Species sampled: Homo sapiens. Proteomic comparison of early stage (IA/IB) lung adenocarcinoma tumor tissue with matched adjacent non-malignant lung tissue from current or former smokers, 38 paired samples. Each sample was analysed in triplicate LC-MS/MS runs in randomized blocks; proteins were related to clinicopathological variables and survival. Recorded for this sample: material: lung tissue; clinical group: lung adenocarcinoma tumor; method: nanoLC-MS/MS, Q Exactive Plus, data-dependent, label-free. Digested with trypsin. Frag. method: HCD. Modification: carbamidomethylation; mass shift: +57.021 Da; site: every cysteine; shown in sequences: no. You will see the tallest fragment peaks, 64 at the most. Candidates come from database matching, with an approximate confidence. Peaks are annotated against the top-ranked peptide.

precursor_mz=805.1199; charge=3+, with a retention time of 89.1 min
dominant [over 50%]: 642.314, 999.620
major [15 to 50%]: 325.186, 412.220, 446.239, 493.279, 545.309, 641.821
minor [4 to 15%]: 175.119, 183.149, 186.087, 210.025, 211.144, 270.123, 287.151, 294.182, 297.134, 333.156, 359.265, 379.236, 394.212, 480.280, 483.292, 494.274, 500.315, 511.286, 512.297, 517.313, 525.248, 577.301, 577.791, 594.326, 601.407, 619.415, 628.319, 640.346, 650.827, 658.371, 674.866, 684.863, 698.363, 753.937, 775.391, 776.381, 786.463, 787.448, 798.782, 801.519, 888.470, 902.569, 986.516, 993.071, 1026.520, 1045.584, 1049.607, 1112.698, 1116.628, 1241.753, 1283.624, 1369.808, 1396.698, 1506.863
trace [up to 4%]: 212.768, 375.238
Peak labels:
y1: 175.119
y3: 375.238
y5: 601.407
y7: 801.519
y8: 902.569
y9: 999.620
y9(2+): 500.315
y10: 1112.698
y11: 1241.753
y12: 1369.808
y13: 1506.863
y13(2+): 753.937
y17(2+): 993.071
y18(2+): 1049.607
b10(2+): 650.827
b2-H2O: 297.134
b4-H2O: 525.248
b6-H2O: 775.391
b6-NH3: 776.381
b7-H2O: 888.470
b8-NH3: 1026.520
b9-H2O(2+): 577.301
b9-NH3(2+): 577.791
b10-NH3: 1283.624
b10-H2O(2+): 641.821
b10-NH3(2+): 642.314
b11-NH3: 1396.698
b11-H2O(2+): 698.363
a2: 287.151
prec-H2O(3+): 798.782
int(IP-CO): 183.149
int(IP): 211.144
Putative IDs:
  QWLDLHLHQEIPTSLLILSR with an M+1 precursor 0.90
Modified residues: none; Chemical formula: C111H178N30O30; Calculated mass: 2411.3325 Da; Explained intensity: 57%; Source protein: Mitochondrial proton/calcium exchanger protein (LETM1, O95202); Organism: Homo sapiens; Precursor neutral mass: 2412.338 Da (M+1 peak); Residues the ladder does not order: Q1-W2, D4-L7, S14-L15, L18-S19